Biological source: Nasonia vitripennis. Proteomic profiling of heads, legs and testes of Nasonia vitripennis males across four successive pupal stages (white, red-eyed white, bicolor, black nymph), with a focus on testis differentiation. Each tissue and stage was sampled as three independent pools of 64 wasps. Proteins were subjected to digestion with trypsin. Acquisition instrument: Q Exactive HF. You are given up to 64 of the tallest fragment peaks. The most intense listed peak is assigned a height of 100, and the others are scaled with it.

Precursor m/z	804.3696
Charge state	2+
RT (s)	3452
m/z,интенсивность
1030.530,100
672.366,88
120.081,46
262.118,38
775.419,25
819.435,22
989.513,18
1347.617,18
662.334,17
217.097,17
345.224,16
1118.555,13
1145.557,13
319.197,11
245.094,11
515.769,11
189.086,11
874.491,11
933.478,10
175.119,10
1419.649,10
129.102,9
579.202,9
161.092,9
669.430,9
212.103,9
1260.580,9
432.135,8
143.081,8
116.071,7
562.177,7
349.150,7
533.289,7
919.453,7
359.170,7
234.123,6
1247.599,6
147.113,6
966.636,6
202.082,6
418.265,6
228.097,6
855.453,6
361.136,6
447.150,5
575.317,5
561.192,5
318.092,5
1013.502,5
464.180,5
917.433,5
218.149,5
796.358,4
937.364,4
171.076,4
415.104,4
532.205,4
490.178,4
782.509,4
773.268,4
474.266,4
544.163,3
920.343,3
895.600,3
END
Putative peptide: STGDEEDVIEDVTAK - very high
Mods: none | Chemical formula: C65H106N16O31 | Precursor mass error: +2.3 ppm | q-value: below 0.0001 | Protein: Thioredoxin domain-containing protein (100118209, A0A7M7H2L4) | Position in protein: 300-314 | Protein's organism: Nasonia vitripennis | Precursor neutral mass: 1606.725 Da | Order not fixed by the main ion series: S1-T2, G3-D4
Fragment assignments:
mz,ion
147.113,y1
218.149,y2
319.197,y3
418.265,y4
533.289,y5
662.334,y6
775.419,y7
874.491,y8
989.513,y9
1118.555,y10
1247.599,y11
1419.649,y13
189.086,b2
361.136,b4
490.178,b5
129.102,y1-H2O
171.076,b2-H2O
228.097,b3-H2O
161.092,a2
Probably mixed in: FNSDDPNFPTEGLR (2+), giving y1 175.119, b2 262.118, y3 345.224, b3 349.150, b4 464.180, y4 474.266, y5 575.317, b5 579.202, y6 672.366, y7 819.435, y8 933.478, b8 937.364, y9 1030.530, y10 1145.557, y11 1260.580, y12 1347.617